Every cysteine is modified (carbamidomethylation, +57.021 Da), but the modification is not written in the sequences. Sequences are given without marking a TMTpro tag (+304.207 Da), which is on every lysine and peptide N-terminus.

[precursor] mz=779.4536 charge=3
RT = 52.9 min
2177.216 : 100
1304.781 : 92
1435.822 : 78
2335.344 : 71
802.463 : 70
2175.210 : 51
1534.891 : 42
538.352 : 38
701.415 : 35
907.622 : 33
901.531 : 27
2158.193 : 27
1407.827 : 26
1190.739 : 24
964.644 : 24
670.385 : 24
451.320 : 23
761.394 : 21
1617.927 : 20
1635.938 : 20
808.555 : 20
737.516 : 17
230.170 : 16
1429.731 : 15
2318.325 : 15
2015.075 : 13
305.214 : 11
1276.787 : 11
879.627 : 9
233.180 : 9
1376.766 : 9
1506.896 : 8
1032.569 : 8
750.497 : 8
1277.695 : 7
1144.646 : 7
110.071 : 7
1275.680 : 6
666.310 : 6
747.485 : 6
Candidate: KAVGPENMVTYSK
How sure: 99%
Mods: only the fixed ones
Formula: C86[13C]21H177N19[15N]6O29S
Theoretical neutral mass: 2335.3391 Da
Backbone bonds with an ion: 11 of 12
From protein: OX-2 membrane glycoprotein (Cd200, P04218)
Position in protein: 68-80
Residues the ladder does not order: P5-E6
What each peak is: 305.214 [cleaved tag] | 451.320 [y1] | 538.352 [y2] | 701.415 [y3] | 737.516 [b1] | 802.463 [y4] | 808.555 [b2] | 879.627 [a3] | 901.531 [y5] | 907.622 [b3] | 964.644 [b4] | 1032.569 [y6] | 1190.739 [b6] | 1276.787 [a7] | 1304.781 [b7] | 1407.827 [a8] | 1429.731 [y10] | 1435.822 [b8] | 1506.896 [a9] | 1534.891 [b9] | 1617.927 [b10-H2O] | 1635.938 [b10]

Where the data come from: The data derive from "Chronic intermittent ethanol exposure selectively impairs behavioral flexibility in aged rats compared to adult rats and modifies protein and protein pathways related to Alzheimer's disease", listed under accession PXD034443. Species: Rattus norvegicus. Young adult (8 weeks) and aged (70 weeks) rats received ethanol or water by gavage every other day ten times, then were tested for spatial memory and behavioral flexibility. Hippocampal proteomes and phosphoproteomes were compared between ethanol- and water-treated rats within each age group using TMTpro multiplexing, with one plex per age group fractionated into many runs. Conditions of this sample: material: hippocampus; time: aged (70 weeks old at start); tmt mix: ethanol gavage and water gavage rats; fraction: 13. The proteins underwent trypsin digestion. Mass spectrometer used: Q Exactive HF.